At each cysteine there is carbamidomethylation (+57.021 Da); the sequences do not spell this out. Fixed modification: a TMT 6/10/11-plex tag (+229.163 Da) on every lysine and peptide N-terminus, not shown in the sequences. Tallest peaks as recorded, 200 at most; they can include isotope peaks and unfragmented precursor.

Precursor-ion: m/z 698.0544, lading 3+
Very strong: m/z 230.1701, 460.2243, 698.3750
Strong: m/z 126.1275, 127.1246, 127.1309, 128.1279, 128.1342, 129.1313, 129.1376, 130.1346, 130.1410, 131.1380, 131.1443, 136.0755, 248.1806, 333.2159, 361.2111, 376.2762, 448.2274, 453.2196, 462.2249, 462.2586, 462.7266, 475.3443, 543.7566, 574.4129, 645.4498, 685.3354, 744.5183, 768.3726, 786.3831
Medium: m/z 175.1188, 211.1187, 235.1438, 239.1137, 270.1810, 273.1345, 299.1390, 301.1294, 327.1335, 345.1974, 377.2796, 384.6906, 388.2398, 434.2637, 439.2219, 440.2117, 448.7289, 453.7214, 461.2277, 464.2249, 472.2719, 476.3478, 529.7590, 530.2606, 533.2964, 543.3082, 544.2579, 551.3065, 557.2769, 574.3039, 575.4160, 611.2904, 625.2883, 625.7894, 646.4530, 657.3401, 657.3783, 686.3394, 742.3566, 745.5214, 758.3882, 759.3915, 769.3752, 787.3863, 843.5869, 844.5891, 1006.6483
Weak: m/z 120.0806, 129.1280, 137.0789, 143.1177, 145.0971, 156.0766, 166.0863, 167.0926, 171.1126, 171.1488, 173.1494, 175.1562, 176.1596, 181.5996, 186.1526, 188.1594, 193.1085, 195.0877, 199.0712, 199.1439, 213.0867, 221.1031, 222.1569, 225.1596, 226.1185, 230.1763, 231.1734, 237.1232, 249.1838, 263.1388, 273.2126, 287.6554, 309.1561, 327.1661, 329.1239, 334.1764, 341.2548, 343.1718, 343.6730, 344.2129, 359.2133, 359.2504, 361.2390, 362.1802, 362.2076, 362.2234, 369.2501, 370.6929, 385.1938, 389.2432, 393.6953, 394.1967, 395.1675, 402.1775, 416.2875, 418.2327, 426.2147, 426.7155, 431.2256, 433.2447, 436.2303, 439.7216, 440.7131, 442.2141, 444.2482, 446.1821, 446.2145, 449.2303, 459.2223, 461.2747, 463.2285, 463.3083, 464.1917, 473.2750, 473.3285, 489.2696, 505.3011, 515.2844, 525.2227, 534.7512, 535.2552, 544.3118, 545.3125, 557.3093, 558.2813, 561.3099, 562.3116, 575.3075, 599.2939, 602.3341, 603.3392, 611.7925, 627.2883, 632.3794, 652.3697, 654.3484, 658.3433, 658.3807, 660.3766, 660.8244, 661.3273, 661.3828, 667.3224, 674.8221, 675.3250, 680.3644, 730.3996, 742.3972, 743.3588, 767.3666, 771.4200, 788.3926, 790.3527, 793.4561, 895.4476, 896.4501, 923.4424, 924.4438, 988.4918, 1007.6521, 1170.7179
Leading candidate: DDPQTHYYVVAVVK (confident)
Molecular formula: C91[13C]8H152N20[15N]2O27; Monoisotopic mass: 2091.1406 Da; Precursor mass error: +0.4 ppm; Backbone bonds with an ion: 13 of 13; Precursor neutral mass: 2091.141 Da
Peak annotations: 126.1275 tag reporter, 127.1246 tag reporter, 127.1309 tag reporter, 128.1279 tag reporter, 128.1342 tag reporter, 129.1280 tag reporter, 129.1313 tag reporter, 129.1376 tag reporter, 130.1346 tag reporter, 130.1410 tag reporter, 131.1380 tag reporter, 131.1443 tag reporter, 136.0755 imm. Y, 137.0789 imm. Y isotope, 143.1177 int(VA-28), 171.1126 int(VA), 171.1488 int(VV-28), 199.1439 int(VV), 211.1187 int(TH-28), 213.0867 int(DP), 221.1031 int(TH-18), 226.1185 int(PQ), 230.1701 cleaved tag, 231.1734 cleaved tag isotope, 235.1438 int(YV-28), 239.1137 int(TH), 263.1388 int(YV), 270.1810 int(VVA), 273.1345 int(HY-28), 299.1390 int(YY-28), 301.1294 int(HY), 309.1561 int(PQT-18), 327.1335 int(YY), 327.1661 int(PQT), 345.1974 b1, 359.2504 y1-17, 362.2076 int(YVV), 369.2501 int(VVAV), 376.2762 y1, 377.2796 y1 isotope, 402.1775 int(THY), 433.2447 int(YVVA), 442.2141 b2-18, 453.2196 b6-18^2+, 453.7214 b6-18^2+ isotope, 460.2243 b2, 461.2277 b2 isotope, 462.2249 b6^2+, 462.7266 b6^2+ isotope, 463.2285 b6^2+ 2nd isotope, 464.1917 int(HYY), 464.2249 int(PQTH), 475.3443 y2, 476.3478 y2 isotope, 534.7512 b7-18^2+, 535.2552 b7-18^2+ isotope, 543.7566 b7^2+, 544.2579 b7^2+ isotope, 557.2769 b3, 558.2813 b3 isotope, 574.4129 y3, 575.4160 y3 isotope, 625.2883 b8^2+, 625.7894 b8^2+ isotope, 627.2883 int(PQTHY), 645.4498 y4, 646.4530 y4 isotope, 657.3401 a4, 658.3433 a4 isotope, 667.3224 b4-18, 674.8221 b9^2+, 675.3250 b9^2+ isotope, 685.3354 b4, 686.3394 b4 isotope, 744.5183 y5, 745.5214 y5 isotope, 758.3882 a5, 759.3915 a5 isotope, 768.3726 b5-18, 769.3752 b5-18 isotope, 786.3831 b5, 787.3863 b5 isotope, 788.3926 b5 2nd isotope, 790.3527 int(PQTHYY), 843.5869 y6, 844.5891 y6 isotope, 895.4476 a6, 896.4501 a6 isotope, 923.4424 b6, 924.4438 b6 isotope, 1006.6483 y7, 1007.6521 y7 isotope

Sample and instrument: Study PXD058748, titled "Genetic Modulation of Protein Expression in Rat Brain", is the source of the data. The sample was sourced from Rattus norvegicus. Proteins were subjected to digestion with trypsin. MS instrument: Orbitrap Fusion | fragmentation: HCD.